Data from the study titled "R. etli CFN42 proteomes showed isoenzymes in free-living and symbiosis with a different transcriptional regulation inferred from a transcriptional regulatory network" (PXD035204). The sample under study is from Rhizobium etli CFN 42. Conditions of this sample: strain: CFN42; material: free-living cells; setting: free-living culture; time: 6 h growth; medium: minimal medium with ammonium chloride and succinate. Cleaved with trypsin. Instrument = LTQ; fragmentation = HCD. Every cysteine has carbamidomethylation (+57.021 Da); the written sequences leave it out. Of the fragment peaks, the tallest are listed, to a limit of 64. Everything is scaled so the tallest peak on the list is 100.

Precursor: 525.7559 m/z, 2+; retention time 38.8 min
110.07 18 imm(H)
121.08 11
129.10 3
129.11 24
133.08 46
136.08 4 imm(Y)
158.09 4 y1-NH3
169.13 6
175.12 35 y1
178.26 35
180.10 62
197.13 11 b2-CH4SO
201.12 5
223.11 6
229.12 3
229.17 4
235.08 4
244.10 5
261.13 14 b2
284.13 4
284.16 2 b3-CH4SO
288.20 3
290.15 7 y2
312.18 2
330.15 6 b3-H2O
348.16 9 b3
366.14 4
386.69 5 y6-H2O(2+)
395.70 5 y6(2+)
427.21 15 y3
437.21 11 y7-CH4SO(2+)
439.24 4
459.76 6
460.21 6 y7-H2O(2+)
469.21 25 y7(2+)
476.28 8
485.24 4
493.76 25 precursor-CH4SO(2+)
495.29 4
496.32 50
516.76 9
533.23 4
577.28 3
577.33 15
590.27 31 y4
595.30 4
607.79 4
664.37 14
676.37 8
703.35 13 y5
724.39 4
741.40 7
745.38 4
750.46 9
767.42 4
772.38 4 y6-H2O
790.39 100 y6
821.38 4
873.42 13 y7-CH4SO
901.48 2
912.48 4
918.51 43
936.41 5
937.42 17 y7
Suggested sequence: IM[+15.9949]SLYHDR - 99%
PTMs: oxidation on M2 | Molecular formula: C45H71N13O14S | Calculated mass: 1049.4964 Da | Precursor error: +0.8 ppm | Matched intensity: 46% | Backbone bonds with an ion: 7 of 7 | Organism: Rhizobium etli | Order taken from the database: none